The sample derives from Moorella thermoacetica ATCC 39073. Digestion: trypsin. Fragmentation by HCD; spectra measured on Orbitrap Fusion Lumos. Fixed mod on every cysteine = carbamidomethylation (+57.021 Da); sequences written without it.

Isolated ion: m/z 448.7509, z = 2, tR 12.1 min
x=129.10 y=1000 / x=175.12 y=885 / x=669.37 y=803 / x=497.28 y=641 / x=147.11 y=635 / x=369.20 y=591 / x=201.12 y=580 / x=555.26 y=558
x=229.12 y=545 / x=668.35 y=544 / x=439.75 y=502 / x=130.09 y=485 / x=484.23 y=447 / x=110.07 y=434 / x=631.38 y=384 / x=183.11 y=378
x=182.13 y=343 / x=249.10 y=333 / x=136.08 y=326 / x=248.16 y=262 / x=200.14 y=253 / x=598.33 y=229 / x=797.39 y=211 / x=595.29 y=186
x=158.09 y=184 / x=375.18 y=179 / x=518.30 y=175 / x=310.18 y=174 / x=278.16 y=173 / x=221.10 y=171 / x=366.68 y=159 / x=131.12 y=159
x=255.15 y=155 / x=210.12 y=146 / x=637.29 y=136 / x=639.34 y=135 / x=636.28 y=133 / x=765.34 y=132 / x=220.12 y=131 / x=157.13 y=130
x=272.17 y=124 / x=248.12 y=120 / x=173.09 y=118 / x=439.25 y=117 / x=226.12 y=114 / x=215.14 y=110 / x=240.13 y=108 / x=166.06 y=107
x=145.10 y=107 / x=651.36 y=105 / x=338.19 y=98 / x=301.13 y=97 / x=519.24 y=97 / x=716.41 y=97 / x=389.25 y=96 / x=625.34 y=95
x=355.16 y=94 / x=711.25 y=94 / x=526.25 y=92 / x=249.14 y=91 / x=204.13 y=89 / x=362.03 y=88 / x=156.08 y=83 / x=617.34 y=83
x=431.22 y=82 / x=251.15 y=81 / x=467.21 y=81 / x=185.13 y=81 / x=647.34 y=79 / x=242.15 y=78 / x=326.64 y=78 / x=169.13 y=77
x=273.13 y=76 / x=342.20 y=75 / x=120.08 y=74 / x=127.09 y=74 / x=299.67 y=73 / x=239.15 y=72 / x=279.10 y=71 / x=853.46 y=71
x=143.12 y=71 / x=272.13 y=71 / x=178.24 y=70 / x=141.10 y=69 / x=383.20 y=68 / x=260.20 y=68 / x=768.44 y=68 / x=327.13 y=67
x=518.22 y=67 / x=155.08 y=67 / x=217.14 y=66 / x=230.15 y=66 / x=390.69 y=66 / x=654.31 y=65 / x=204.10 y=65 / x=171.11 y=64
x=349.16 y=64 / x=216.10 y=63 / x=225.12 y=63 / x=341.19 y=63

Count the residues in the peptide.
It has 8 residues.

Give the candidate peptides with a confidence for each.
QVATPQPR
How sure: very strong

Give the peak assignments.
158.09 y1-NH3, 175.12 y1, 200.14 a2, 210.12 b2-H2O, 255.15 y2-NH3, 272.17 y2, 299.67 y5(2+), 383.20 b4-NH3, 439.75 prec-H2O(2+), 497.28 y4, 598.33 y5, 651.36 y6-H2O, 669.37 y6, 768.44 y7

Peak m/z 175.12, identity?
m/z 175.12, ion y1, the last residue (R), charge 1+.

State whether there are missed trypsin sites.
Missed sites: 0.

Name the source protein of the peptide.
Molybdate-binding protein ModA (Moth_1824, Q2RHG5), residues 25 to 32; number of other genes with the same peptide: 1.